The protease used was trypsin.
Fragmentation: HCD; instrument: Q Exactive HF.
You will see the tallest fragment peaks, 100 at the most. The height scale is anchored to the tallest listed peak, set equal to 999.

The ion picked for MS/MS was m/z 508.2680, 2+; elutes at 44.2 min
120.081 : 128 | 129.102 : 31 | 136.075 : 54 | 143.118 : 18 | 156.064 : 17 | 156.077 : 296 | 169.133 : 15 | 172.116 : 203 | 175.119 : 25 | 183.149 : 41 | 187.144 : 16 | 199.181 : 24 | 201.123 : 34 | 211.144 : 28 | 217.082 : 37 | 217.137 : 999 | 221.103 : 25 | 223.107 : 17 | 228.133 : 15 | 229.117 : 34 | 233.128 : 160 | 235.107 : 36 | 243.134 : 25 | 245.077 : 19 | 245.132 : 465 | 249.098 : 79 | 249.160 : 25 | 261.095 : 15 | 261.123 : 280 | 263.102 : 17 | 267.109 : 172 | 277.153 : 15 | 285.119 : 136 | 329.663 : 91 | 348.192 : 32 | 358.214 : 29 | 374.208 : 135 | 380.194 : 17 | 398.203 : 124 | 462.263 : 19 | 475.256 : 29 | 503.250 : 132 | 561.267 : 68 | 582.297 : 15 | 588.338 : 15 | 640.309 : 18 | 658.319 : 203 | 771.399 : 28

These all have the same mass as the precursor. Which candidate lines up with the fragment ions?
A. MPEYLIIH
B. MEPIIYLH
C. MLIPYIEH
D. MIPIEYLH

Answer: C

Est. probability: 99%
Peak annotations: 136.075 [immonium Y], 156.077 [y1], 183.149 [int(IP-CO)], 211.144 [int(IP)], 217.137 [a2], 233.128 [int(PY-CO)], 243.134 [int(IE)], 245.132 [b2], 249.160 [int(YI-CO)], 261.123 [int(PY)], 267.109 [y2-H2O], 277.153 [int(YI)], 285.119 [y2], 329.663 [y5++], 358.214 [b3], 374.208 [int(IPY)], 380.194 [y3-H2O], 398.203 [y3], 503.250 [int(PYIE)], 561.267 [y4], 640.309 [y5-H2O], 658.319 [y5], 771.399 [y6]